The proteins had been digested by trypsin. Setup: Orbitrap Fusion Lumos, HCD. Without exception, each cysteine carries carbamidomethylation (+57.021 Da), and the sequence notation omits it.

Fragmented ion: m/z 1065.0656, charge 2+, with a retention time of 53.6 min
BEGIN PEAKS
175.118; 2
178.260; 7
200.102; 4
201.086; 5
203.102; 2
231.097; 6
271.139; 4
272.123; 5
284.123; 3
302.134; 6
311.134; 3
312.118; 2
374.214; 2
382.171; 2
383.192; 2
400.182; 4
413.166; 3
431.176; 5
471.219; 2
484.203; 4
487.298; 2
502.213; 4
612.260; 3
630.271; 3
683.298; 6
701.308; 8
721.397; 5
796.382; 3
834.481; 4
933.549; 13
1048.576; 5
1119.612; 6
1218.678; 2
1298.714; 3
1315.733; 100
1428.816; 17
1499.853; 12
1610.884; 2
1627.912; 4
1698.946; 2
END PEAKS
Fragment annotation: 175.118 is y1 | 200.102 is int(AQ) | 201.086 is int(EA) | 203.102 is a2 | 231.097 is b2 | 271.139 is int(AQA) | 272.123 is int(AEA) | 284.123 is b3-18 | 302.134 is b3 | 374.214 is y3 | 383.192 is int(PVAD) | 400.182 is int(AEAQ) | 413.166 is b4-18 | 431.176 is b4 | 484.203 is b5-18 | 487.298 is y4 | 502.213 is b5 | 612.260 is b6-18 | 630.271 is b6 | 683.298 is b7-18 | 701.308 is b7 | 721.397 is y6 | 796.382 is b8-18 | 834.481 is y7 | 933.549 is y8 | 1048.576 is y9 | 1119.612 is y10 | 1218.678 is y11 | 1298.714 is y12-17 | 1315.733 is y12 | 1428.816 is y13 | 1499.853 is y14 | 1610.884 is y15-17 | 1627.912 is y15 | 1698.946 is y16
Peptide: TEAEAQALPVADVLSFLQAR (confidence 99%)
Precursor mass error: +0.1 ppm | Explained intensity: 95% | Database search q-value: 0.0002